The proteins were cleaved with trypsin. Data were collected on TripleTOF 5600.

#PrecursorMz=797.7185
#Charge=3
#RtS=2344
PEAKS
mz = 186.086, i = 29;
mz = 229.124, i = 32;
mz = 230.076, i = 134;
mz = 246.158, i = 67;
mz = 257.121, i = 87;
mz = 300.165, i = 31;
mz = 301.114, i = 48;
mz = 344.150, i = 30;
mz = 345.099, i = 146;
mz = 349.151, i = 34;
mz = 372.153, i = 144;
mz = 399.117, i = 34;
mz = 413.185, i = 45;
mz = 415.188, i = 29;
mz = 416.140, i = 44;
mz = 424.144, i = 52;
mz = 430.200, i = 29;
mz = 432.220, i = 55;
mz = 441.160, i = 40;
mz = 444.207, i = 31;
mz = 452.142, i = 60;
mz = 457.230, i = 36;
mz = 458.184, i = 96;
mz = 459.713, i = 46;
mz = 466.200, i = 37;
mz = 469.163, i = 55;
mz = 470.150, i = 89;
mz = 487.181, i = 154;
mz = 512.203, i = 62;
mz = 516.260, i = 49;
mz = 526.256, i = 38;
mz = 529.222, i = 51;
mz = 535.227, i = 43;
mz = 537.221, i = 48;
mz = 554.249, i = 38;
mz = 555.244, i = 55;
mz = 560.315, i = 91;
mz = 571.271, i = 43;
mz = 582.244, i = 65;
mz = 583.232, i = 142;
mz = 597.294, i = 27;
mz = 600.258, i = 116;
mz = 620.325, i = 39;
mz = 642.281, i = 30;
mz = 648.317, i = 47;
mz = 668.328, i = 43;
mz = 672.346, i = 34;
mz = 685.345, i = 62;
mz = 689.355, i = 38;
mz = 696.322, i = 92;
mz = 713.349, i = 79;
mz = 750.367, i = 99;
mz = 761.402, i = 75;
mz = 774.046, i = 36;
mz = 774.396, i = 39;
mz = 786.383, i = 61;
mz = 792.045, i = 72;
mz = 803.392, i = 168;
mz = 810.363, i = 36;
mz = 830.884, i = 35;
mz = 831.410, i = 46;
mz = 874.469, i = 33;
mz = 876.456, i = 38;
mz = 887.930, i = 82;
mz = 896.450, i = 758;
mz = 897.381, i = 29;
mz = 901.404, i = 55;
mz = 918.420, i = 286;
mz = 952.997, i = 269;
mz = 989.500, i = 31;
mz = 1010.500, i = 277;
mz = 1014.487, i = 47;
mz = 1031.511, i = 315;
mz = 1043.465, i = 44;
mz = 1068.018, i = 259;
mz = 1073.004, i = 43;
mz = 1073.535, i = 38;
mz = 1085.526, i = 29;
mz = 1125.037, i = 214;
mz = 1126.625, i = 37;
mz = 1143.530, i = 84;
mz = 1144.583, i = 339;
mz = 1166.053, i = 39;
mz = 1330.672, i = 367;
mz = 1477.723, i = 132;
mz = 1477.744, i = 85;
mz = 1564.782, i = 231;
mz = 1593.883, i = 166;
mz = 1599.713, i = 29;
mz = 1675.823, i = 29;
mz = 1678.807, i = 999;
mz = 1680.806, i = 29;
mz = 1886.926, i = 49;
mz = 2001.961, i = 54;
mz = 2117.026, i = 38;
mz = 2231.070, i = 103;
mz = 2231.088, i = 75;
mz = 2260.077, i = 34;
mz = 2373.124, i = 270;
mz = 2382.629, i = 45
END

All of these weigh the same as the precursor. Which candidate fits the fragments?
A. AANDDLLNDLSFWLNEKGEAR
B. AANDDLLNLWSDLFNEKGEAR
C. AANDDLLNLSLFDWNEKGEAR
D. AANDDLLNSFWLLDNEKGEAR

D fits best. Looking at matched b and y ions, we get 18 for A, 18 for B, 19 for C and 25 for D.

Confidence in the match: high
Matched peaks:
y2 246.158
y4 432.220
y5 560.315
y6 689.355
y7 803.392
y8 918.420
y8++ 459.713
y9 1031.511
y9++ 516.260
y10 1144.583
y11 1330.672
y12 1477.744
y13 1564.782
y14 1678.807
y15++ 896.450
y16++ 952.997
y17++ 1010.500
y18++ 1068.018
y19++ 1125.037
y19+++ 750.367
y20+++ 774.046
b3 257.121
b4 372.153
b5 487.181
b6 600.258
b7 713.349
b19++ 1073.535
y4-NH3 415.188
y6-NH3 672.346
y7-NH3 786.383
y8-NH3 901.404
y9-NH3 1014.487
y13-NH3++ 774.396
y14-H2O++ 830.884
y14-NH3++ 831.410
y15-NH3++ 887.930
y16-H2O 1886.926
y17-H2O 2001.961
y18-H2O 2117.026
y19-H2O 2231.070
b5-H2O 469.163
b5-NH3 470.150
b6-H2O 582.244
b6-NH3 583.232
b7-NH3 696.322
b8-NH3 810.363
b9-NH3 897.381
b10-H2O 1043.465
a3 229.124
a4 344.150
a7 685.345
precursor-NH3+++ 792.045
int(AN) 186.086
int(ND) 230.076
int(WL) 300.165
int(AND) 301.114
int(NDD) 345.099
int(NSF) 349.151
int(ANDD) 416.140
int(EKGE) 444.207
int(DDLL) 457.230
int(NDDL) 458.184
int(NSFW) 535.227